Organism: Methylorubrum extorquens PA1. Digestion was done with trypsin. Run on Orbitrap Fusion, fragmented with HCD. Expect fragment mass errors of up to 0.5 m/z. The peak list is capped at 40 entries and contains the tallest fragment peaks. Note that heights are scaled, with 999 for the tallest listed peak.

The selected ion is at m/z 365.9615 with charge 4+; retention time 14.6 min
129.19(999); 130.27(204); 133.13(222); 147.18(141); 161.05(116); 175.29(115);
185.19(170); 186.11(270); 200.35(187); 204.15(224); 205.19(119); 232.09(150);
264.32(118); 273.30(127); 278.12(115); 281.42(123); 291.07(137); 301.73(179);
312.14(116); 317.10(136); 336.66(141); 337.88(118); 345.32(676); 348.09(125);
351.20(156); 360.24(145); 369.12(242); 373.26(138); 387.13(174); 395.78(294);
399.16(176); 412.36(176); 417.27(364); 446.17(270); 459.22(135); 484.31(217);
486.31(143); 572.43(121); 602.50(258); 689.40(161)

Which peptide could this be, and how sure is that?
AKVLC(cam)VTSGKGGVGK
Confidence: 99%

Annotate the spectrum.
129.19 [y1-H2O], 147.18 [y1], 204.15 [y2], 273.30 [y6^2], 301.73 [y7^2], 345.32 [y8^2], 360.24 [y4], 395.78 [y9^2], 412.36 [b4], 417.27 [y5], 572.43 [b5], 602.50 [y7], 689.40 [y8]

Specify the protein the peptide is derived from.
Septum site-determining protein MinD (minD, A0A1S1P9K6), residues 2 to 16.